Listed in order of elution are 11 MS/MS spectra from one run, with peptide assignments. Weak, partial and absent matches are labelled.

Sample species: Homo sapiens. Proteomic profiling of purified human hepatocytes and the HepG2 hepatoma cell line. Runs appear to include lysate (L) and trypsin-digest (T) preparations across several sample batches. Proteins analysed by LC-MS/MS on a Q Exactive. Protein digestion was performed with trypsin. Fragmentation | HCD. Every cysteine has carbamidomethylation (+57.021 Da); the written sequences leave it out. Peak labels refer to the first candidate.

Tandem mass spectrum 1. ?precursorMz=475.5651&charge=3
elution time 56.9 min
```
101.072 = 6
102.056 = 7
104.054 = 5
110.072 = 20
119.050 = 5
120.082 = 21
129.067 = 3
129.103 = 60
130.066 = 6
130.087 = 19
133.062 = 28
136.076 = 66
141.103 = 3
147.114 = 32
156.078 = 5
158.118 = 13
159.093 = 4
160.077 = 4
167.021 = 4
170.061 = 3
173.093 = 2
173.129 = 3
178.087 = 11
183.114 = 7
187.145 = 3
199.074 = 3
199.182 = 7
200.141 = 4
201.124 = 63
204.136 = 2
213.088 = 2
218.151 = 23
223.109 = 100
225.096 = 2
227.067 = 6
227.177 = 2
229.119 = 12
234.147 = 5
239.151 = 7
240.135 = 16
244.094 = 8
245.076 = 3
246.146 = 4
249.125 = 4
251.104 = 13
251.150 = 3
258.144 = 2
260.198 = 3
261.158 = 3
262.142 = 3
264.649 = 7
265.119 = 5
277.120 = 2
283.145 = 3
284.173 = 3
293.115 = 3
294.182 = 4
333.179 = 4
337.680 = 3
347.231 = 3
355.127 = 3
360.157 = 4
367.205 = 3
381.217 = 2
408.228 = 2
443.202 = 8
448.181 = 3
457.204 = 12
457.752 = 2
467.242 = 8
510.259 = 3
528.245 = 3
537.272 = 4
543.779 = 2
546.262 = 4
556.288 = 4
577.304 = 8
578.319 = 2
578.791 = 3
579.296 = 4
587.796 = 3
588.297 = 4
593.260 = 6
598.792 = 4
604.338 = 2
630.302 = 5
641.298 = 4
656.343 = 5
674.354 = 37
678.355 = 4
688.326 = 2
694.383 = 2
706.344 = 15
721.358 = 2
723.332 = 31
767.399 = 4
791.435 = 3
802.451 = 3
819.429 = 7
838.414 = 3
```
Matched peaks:
101.072: immonium Q
102.056: immonium E
120.082: immonium F
129.103: y1-H2O
130.087: y1-NH3
136.076: immonium Y
147.114: y1
200.141: y2-H2O
201.124: y2-NH3
218.151: y2
223.109: a2
227.067: internal EN(deam)-H2O
244.094: internal N(deam)Q
245.076: internal EN(deam)
251.104: b2
265.119: internal YE-CO
293.115: internal YE
333.179: y3
337.680: y6++
360.157: internal PFD
528.245: internal PPFDA
577.304: y5
578.791: y10-H2O++
587.796: y10++
656.343: y6-H2O
674.354: y6
802.451: y7
Best hit: SYEN(deam)QKPPFDAK
ID confidence: favoured, 65%
Lower-ranked matches: SYENQ(deam)KPPFDAK (outside chance, 30%)
The peaks do not settle the modification site.

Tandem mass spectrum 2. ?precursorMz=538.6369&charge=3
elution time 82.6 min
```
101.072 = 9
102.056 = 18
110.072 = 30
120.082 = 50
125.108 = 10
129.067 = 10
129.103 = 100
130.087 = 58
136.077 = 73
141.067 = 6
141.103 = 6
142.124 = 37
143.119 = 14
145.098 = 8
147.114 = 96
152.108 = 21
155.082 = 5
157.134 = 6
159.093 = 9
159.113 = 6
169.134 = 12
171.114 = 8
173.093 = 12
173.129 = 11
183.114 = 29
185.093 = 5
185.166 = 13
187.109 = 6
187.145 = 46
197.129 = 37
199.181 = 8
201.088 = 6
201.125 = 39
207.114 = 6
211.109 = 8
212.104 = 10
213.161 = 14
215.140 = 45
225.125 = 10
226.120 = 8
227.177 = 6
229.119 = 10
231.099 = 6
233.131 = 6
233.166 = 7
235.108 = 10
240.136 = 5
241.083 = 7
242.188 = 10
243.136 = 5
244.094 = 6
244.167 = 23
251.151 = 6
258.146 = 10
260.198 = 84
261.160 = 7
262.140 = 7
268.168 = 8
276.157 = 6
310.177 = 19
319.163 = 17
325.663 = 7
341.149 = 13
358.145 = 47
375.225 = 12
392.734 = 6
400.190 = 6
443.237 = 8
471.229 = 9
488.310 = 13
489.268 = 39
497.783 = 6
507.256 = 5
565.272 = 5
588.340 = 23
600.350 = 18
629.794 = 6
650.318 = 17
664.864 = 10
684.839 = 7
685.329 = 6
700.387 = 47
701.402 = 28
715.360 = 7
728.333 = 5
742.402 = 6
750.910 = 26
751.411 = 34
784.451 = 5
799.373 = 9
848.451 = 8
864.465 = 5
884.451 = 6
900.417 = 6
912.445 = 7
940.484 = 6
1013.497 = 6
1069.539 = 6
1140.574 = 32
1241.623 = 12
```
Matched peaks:
101.072: immonium Q
102.056: immonium E
129.103: y1-H2O
130.087: y1-NH3
147.114: y1
187.145: a2
197.129: b2-H2O
215.140: b2
242.188: y2-H2O
260.198: y2
268.168: b3-H2O
375.225: y3
488.310: y4
507.256: b9++
600.350: y10++
664.864: y11++
700.387: y12++
742.402: y13-NH3++
750.910: y13++
751.411: y13++ M+1
1013.497: b9
Best hit: LTAEERNQAILDLK
ID confidence: secure, 99%

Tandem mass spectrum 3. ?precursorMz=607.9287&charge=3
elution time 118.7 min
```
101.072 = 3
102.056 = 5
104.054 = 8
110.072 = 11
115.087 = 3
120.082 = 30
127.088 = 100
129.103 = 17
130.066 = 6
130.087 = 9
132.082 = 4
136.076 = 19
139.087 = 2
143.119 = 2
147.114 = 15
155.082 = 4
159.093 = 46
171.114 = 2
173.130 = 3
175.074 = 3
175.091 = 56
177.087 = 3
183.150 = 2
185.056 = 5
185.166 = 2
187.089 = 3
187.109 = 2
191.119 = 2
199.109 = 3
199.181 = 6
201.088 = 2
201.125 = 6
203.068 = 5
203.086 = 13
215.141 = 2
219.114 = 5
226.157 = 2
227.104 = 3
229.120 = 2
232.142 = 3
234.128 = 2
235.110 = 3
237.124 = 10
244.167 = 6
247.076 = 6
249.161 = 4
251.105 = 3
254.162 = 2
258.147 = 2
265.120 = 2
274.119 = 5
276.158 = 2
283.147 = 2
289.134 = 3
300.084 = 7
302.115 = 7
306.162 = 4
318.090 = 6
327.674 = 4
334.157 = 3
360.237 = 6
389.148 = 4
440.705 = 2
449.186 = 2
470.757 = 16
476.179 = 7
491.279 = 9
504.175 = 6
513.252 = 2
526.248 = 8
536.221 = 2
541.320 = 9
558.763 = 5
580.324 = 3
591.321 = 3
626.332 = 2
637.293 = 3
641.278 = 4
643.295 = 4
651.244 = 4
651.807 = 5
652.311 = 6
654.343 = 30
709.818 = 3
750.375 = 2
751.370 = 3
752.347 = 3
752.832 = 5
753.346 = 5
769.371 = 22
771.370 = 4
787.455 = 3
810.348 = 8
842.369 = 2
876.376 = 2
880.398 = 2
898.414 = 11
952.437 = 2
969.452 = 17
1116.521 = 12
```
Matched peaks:
102.056: immonium E
104.054: immonium M
120.082: immonium F
129.103: y1-H2O
130.087: y1-NH3
136.076: immonium Y
147.114: y1
159.093: immonium W
175.074: internal DS-CO
175.091: a2
185.056: internal DS-H2O
191.119: internal FA-CO
201.088: internal AE
203.068: internal DS
203.086: b2
219.114: internal FA
247.076: internal MD
274.119: internal DW-CO
302.115: internal DW
306.162: internal WF-CO
327.674: y5++
334.157: internal WF
360.237: y3
389.148: internal SDW
440.705: y7-H2O++
449.186: internal DWF
491.279: y4
504.175: internal DSDW
536.221: internal SDWF
558.763: y9++
643.295: y10-NH3++
651.807: y10++
652.311: y10++ M+1
654.343: y5
752.347: y6-NH3
752.832: y12++
769.371: y6
810.348: y13++
880.398: y7-H2O
898.414: y7
969.452: y8
1116.521: y9
Best hit: AMDSDWFAEN(deam)YMGRK
ID confidence: secure, 99%

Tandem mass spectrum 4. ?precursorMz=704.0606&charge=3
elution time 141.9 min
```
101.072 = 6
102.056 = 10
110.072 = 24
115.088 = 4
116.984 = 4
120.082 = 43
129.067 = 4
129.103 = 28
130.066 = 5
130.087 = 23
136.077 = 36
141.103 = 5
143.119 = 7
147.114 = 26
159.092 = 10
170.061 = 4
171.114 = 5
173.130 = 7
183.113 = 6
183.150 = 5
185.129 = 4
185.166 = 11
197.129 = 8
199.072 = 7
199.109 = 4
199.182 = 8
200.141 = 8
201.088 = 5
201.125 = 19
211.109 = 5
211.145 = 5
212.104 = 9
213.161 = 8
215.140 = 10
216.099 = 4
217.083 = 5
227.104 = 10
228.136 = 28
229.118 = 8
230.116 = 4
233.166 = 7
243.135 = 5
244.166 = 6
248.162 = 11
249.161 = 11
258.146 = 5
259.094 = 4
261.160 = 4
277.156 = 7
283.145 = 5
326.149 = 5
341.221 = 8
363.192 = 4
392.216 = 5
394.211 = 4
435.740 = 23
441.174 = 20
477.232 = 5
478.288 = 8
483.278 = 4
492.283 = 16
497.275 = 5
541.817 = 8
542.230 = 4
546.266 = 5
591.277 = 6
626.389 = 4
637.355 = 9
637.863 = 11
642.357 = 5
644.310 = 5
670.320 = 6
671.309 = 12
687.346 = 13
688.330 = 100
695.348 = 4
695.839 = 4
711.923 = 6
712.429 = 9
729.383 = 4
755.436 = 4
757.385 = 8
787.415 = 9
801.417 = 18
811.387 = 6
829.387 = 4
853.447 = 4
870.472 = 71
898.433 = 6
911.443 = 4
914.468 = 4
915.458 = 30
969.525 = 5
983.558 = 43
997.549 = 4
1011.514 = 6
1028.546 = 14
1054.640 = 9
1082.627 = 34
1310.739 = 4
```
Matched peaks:
129.103: y1-H2O
130.087: y1-NH3
147.114: y1
173.130: internal SI-CO
183.113: internal SI-H2O
183.150: internal LP-CO
185.166: internal LV-CO
199.072: internal N(deam)T-H2O
199.182: a2
200.141: internal IN-CO
201.125: internal SI
211.145: internal LP
212.104: internal PN
213.161: internal LV
217.083: internal N(deam)T
228.136: internal IN
229.118: internal ID
230.116: y4-H2O++
248.162: y2
258.146: internal GSI
326.149: internal PNN
341.221: internal INL
363.192: y3
435.740: b8++
441.174: internal PNNN(deam)
477.232: y4
483.278: b9-H2O++
492.283: b9++
541.817: b10++
591.277: y5
642.357: b6
670.320: y6-H2O
671.309: y6-NH3
688.330: y6
711.923: b13++
712.429: b13++ M+1
801.417: y7
853.447: b8-NH3
870.472: b8
898.433: y8-NH3
915.458: y8
983.558: b9
1011.514: y9-NH3
1028.546: y9
1082.627: b10
Best hit: LIRDGSIDLVINLPNNN(deam)TK
ID confidence: probable, 90%
Lower-ranked matches: LIRDGSIDLVINLPNN(deam)NTK (outside chance, 10%)
The peaks do not settle the modification site.

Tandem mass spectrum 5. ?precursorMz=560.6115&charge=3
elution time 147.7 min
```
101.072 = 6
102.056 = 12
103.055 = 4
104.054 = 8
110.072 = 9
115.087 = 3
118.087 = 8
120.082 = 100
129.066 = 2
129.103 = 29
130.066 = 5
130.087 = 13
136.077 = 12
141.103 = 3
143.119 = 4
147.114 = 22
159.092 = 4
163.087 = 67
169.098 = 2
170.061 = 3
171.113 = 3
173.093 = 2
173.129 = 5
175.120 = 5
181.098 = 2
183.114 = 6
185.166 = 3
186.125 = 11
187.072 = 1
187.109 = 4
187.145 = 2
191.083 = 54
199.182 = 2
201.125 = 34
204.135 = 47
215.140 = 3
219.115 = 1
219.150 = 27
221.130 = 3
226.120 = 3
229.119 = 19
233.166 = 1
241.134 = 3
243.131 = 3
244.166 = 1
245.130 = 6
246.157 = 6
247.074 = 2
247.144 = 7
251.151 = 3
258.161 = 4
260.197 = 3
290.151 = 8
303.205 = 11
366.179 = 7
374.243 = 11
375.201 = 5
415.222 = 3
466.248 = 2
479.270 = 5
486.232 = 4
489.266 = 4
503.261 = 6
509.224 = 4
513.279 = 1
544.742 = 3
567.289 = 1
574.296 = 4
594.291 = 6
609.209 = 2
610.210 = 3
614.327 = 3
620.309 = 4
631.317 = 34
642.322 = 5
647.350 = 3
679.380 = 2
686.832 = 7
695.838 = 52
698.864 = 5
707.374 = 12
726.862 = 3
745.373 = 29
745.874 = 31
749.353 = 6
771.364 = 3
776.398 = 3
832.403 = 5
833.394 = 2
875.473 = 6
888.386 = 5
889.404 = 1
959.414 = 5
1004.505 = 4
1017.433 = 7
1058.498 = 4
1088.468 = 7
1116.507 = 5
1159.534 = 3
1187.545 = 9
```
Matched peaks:
101.072: internal GA-CO
102.056: immonium E
104.054: immonium M
120.082: immonium F
129.066: internal GA
129.103: y1-H2O
130.087: y1-NH3
143.119: internal AV-CO
147.114: y1
163.087: a1
171.113: internal AV
186.125: y2-H2O
187.072: internal EG
187.109: y2-NH3
191.083: b1
201.125: internal VE-CO
204.135: y2
229.119: internal VE
247.074: internal MD
290.151: b2
303.205: y3
366.179: y7-H2O++
374.243: y4
489.266: y5
567.289: y10++
594.291: y11-NH3++
620.309: y6
631.317: y12++
686.832: y13-H2O++
695.838: y13++
745.373: y14++
745.874: y14++ M+1
749.353: y7
832.403: b7
Best hit: (carb)-FVEGAREVEMDAVGK
ID confidence: secure, 99%

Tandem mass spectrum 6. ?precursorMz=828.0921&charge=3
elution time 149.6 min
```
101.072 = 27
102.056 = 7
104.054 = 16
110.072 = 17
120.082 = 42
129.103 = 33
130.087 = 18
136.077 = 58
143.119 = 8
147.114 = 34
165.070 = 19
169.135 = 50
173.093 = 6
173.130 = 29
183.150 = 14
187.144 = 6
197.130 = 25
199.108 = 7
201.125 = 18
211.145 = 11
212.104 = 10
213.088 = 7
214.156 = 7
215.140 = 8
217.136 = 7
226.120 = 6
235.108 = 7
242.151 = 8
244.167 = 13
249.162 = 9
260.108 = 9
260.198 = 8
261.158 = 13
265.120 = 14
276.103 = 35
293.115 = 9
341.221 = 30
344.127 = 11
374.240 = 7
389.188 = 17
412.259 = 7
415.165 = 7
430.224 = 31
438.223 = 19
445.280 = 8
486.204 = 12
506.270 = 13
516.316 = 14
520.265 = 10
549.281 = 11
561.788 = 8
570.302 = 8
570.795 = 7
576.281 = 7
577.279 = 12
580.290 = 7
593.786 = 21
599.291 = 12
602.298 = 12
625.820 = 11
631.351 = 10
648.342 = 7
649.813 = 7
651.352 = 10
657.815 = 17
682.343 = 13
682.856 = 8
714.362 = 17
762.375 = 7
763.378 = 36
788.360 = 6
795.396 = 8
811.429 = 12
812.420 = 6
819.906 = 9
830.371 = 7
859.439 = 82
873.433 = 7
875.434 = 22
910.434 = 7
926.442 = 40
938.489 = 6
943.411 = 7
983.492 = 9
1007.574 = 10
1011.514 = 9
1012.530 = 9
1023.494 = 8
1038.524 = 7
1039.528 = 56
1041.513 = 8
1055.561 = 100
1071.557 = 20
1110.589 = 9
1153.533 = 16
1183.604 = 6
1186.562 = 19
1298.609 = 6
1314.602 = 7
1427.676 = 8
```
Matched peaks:
101.072: immonium Q
104.054: immonium M
129.103: y1-H2O
130.087: y1-NH3
136.077: immonium Y
147.114: y1
169.135: internal PV-CO
183.150: internal LP-CO
197.130: internal PV
211.145: internal LP
214.156: internal QL-CO
242.151: internal QL
261.158: y2
265.120: b2
276.103: internal M(ox)Q
344.127: internal PMD
374.240: y3
389.188: internal IM(ox)Q
415.165: internal PMDA
430.224: y8++
445.280: y4
486.204: internal PMDAA
516.316: y5
520.265: b8++
549.281: b4
593.786: b9++
599.291: internal PMDAAL
631.351: y6
648.342: b5
657.815: b10++
714.362: b11++
763.378: b6
812.420: b13++
859.439: y8
926.442: b7
1038.524: y10-NH3
1039.528: b8
1055.561: y10
1186.562: b9
Best hit: YTQRVDYIM(ox)QLPVPMDAALNK
ID confidence: secure, 99%

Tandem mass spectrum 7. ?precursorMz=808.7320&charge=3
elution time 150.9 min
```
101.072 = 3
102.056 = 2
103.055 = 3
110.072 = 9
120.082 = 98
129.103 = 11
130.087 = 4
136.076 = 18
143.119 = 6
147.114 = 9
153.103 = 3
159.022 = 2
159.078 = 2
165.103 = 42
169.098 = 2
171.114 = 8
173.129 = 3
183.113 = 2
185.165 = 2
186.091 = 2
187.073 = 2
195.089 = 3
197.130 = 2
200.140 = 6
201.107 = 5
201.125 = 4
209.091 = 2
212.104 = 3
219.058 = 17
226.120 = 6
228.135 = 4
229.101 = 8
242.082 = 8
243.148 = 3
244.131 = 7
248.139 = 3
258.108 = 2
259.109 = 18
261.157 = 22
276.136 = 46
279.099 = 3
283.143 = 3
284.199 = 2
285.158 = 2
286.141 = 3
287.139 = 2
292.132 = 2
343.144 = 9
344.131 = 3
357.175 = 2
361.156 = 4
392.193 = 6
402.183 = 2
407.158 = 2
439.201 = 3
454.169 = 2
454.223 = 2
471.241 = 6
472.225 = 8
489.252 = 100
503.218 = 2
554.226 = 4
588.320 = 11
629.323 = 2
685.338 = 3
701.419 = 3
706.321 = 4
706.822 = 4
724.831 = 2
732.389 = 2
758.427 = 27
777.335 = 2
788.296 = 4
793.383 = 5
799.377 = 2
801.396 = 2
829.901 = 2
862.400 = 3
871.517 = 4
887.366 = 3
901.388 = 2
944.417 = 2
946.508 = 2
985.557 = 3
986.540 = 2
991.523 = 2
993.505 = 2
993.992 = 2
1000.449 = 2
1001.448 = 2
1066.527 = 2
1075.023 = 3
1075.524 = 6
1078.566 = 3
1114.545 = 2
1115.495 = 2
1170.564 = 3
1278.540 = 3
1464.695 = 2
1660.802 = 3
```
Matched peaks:
101.072: immonium Q
110.072: immonium H
120.082: immonium F
129.103: y1-H2O
130.087: y1-NH3
136.076: immonium Y
143.119: internal IG-CO
147.114: y1
171.114: internal IG
195.089: internal GH
197.130: internal VP
200.140: internal NI-CO
201.107: internal PM-CO
228.135: internal NI
229.101: internal PM
243.148: y2-H2O
244.131: y2-NH3
248.139: a2
259.109: b2-NH3
261.157: y2
276.136: b2
279.099: internal YD
284.199: internal IGL
285.158: internal NIG
292.132: internal QY
343.144: internal PMN
392.193: y3
407.158: internal QYD
439.201: b3
471.241: y4-H2O
472.225: y4-NH3
489.252: y4
554.226: b4
588.320: y5
758.427: y7
777.335: b14++
801.396: y15++
829.901: y16++
862.400: b16++
871.517: y8
985.557: y9
993.505: y19++
1066.527: y20-NH3++
1075.023: y20++
1075.524: y20++ M+1
Best hit: FQYDIVGHSGDGYNIGLVPMNK
ID confidence: secure, 99%

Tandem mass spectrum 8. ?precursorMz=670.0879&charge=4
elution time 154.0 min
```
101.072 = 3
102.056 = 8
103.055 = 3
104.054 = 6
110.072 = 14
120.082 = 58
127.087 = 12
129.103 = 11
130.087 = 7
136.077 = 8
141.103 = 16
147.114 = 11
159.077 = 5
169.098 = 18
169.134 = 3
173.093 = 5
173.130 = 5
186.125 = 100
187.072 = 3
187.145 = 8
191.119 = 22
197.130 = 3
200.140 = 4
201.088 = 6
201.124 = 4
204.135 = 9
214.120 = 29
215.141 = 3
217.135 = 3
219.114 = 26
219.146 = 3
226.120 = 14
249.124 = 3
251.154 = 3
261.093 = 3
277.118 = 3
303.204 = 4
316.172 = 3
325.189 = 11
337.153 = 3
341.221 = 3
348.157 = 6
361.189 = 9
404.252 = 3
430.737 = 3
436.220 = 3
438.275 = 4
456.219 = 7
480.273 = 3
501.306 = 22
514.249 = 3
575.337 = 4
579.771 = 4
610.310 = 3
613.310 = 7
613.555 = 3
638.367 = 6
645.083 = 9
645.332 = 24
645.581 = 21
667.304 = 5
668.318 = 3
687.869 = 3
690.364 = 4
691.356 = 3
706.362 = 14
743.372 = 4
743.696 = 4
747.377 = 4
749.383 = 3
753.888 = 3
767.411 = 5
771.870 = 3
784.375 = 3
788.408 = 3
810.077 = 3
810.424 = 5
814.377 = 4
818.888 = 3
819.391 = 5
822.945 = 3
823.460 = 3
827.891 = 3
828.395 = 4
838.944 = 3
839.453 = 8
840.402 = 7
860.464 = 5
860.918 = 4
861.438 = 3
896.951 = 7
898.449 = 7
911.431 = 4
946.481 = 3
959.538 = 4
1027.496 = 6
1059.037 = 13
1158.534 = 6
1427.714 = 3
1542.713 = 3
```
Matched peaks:
101.072: immonium Q
102.056: immonium E
104.054: immonium M
110.072: immonium H
120.082: immonium F
129.103: y1-H2O
130.087: y1-NH3
147.114: y1
173.093: internal AE-CO
173.130: internal TV-CO
186.125: a2
191.119: internal FA-CO
201.088: internal AE
201.124: internal TV
204.135: y2
214.120: b2
219.114: internal FA
226.120: internal PQ
251.154: y5++
261.093: internal ME
303.204: y3
325.189: internal PQV
341.221: internal QVL
348.157: internal FAE
361.189: b3
404.252: y4
438.275: internal PQVL
501.306: y5
514.249: y9++
575.337: internal PQVLH
579.771: y10++
638.367: y6
690.364: internal PQVLHN(deam)
706.362: y19+++
749.383: y20+++
767.411: y7
771.870: y14++
840.402: y15++
896.951: y16++
898.449: y8
946.481: y17++
1027.496: y9
1059.037: y19++
1158.534: y10
1427.714: y13
Best hit: NVFAEPQVLHN(deam)GLVMEMEHPTVGK
ID confidence: secure, 99%

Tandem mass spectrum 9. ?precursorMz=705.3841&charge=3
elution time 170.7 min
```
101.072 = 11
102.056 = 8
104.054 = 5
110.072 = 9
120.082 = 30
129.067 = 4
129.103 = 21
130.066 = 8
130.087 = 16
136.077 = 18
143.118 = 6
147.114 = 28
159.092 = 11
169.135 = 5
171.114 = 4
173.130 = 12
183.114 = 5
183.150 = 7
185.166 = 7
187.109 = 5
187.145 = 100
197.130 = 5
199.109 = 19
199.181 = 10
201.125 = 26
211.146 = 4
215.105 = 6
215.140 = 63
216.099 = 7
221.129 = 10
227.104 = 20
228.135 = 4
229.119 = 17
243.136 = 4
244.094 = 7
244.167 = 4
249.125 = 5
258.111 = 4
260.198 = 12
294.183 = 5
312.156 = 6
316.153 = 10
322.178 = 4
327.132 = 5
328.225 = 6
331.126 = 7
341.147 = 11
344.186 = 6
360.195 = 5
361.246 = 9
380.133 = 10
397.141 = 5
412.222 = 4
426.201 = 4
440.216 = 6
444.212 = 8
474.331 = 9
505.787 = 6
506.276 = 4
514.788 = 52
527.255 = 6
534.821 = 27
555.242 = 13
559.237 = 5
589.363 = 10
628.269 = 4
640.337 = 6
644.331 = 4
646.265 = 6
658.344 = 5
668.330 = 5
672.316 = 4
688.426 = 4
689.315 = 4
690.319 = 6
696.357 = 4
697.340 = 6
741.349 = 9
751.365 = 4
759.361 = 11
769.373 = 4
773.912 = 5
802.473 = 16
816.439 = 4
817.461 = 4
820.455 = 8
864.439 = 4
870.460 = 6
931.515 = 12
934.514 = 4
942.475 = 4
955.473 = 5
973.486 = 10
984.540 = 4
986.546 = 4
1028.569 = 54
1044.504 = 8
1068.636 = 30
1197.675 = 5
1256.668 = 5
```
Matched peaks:
101.072: immonium Q
102.056: immonium E
129.103: y1-H2O
130.087: y1-NH3
147.114: y1
173.130: internal LS-CO
183.114: internal LS-H2O
183.150: internal IP-CO
187.109: internal VD-CO
187.145: a2
197.130: b2-H2O
199.109: internal PE-CO
201.125: internal LS
211.146: internal IP
215.105: internal VD
215.140: b2
216.099: internal N(deam)Q-CO
227.104: internal PE
229.119: internal DI
244.094: internal N(deam)Q
260.198: y2
316.153: internal LSN(deam)
328.225: b3
331.126: internal SN(deam)Q
341.147: internal PEN
361.246: y3
440.216: internal PENV
444.212: internal LSN(deam)Q
474.331: y4
505.787: y9-H2O++
506.276: y9-NH3++
514.788: y9++
555.242: internal PENVD
589.363: y5
640.337: b6-H2O
658.344: b6
668.330: internal PENVDI
688.426: y6
802.473: y7
931.515: y8
955.473: b9-H2O
973.486: b9
1028.569: y9
Best hit: TILSN(deam)QTVDIPENVDITLK
ID confidence: uncertain, 55%
Lower-ranked matches: TILSNQ(deam)TVDIPENVDITLK (uncertain, 45%)
The peaks do not settle the modification site.

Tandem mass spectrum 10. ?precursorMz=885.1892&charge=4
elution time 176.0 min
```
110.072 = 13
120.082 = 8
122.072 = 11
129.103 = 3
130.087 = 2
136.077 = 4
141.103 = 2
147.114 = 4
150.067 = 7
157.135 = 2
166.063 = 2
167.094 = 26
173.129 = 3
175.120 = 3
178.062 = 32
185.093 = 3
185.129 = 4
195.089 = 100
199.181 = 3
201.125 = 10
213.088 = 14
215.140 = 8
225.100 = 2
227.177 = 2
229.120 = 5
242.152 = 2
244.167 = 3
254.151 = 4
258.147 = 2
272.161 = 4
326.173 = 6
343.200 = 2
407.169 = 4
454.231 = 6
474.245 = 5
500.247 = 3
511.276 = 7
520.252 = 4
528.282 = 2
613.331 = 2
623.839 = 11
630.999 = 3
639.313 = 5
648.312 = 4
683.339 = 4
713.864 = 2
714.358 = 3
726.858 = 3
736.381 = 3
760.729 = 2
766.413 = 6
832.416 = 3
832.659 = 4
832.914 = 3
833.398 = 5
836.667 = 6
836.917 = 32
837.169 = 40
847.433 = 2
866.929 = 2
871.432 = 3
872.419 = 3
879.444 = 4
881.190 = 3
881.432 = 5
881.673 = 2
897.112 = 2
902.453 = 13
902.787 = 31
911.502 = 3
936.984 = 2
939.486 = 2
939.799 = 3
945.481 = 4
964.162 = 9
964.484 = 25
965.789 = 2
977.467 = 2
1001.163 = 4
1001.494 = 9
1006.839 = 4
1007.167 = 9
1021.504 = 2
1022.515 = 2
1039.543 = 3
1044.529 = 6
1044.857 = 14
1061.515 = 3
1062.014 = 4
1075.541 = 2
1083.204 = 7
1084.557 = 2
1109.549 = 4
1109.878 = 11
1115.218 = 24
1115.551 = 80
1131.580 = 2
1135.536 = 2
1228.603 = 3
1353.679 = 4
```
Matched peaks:
110.072: immonium H
120.082: immonium F
167.094: a2
175.120: y1
185.093: internal PD-CO
195.089: b2
201.125: internal DL-CO
213.088: internal PD
229.120: internal DL
242.152: internal LQ
326.173: internal PDL
407.169: b4
454.231: internal PDLQ
474.245: y4
511.276: y12+++
520.252: b5
623.839: y10++
639.313: internal PDLQGQ
648.312: b6
766.413: y12++
833.398: b8
836.667: y29++++
897.112: b24+++
902.453: y23+++
902.787: y23+++ M+1
936.984: y16-NH3++
945.481: y16++
964.162: y25+++
1001.494: b10
1006.839: y26+++
1007.167: y26+++ M+1
1044.529: y27+++
1044.857: y27+++ M+1
1115.218: y29+++
1115.551: y29+++ M+1
1131.580: y19-NH3++
Best hit: GHPDLQGQPAEEIFESVGDRELRQVFEGQNR
ID confidence: probable, 90%

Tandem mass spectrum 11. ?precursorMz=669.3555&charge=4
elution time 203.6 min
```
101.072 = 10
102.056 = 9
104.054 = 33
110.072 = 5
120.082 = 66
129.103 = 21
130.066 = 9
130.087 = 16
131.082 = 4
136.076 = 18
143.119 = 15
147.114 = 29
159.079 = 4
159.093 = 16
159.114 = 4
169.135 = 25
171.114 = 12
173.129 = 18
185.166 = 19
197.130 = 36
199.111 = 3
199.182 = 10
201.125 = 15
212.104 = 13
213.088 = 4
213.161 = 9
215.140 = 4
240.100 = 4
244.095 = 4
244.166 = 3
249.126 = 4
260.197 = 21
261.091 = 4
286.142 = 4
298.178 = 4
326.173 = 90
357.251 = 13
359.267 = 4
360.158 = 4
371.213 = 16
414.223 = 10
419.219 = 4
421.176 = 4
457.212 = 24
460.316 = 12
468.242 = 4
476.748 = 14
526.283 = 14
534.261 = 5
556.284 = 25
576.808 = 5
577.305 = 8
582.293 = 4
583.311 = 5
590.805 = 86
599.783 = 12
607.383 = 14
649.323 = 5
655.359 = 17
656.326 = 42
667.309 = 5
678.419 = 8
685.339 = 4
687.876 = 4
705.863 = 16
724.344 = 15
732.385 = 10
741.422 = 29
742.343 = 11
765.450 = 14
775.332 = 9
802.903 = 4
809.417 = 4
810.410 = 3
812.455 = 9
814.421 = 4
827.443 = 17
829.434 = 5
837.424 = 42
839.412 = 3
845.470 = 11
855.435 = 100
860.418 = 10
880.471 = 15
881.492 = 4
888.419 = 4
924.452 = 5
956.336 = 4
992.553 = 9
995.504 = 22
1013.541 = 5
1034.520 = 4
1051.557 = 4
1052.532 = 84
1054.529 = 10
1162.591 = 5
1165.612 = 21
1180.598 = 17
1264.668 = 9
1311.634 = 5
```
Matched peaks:
101.072: immonium Q
102.056: a1
104.054: immonium M
120.082: immonium F
129.103: y1-H2O
130.087: y1-NH3
143.119: internal GI-CO
147.114: y1
169.135: internal PV-CO
171.114: internal GI
173.129: internal TV-CO
185.166: internal VI-CO
197.130: internal PV
201.125: internal TV
213.161: internal VI
240.100: b2-H2O
249.126: internal FT
260.197: y2
261.091: internal EM
286.142: internal IGD
326.173: internal PVE
359.267: y3
360.158: internal VEM
419.219: b8-H2O++
421.176: internal DSAF
457.212: internal PVEM
460.316: y4
476.748: b9++
526.283: b10++
556.284: b5
582.293: b11-NH3++
583.311: y11++
590.805: b11++
607.383: y5
656.326: b12++
667.309: b6-H2O
678.419: y6
685.339: b6
705.863: b13++
724.344: b7-H2O
742.343: b7
765.450: y7
827.443: a8
837.424: b8-H2O
855.435: b8
880.471: y8
995.504: y9
1034.520: b20++
1051.557: b10
1052.532: y10
1162.591: b11-H2O
1165.612: y11
1180.598: b11
1264.668: y12
1311.634: b12
Best hit: EQARAEGIPVEMVVIGDDSAFTVLK
ID confidence: secure, 99%